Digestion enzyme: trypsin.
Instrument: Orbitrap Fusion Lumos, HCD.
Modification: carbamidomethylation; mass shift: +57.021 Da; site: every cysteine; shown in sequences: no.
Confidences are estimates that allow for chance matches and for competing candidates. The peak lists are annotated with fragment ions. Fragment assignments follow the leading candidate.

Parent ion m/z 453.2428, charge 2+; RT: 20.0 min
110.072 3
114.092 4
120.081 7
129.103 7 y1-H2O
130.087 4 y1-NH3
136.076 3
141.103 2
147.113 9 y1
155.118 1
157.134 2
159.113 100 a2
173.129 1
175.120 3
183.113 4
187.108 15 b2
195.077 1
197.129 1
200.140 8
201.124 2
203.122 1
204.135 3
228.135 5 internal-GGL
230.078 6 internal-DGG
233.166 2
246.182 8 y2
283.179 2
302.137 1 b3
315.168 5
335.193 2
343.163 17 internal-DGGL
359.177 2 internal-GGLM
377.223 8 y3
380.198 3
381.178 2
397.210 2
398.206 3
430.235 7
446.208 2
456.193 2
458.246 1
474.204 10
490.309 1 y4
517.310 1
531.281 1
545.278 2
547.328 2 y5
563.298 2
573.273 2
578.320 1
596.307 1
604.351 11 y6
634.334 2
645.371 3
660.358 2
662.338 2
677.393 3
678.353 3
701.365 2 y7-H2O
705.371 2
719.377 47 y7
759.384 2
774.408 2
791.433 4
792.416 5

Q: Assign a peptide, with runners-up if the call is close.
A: SVDGGLMVK (confidence 99%)

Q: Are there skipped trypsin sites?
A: It has none.

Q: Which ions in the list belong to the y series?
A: y1, y2, y3, y4, y5, y6 and y7.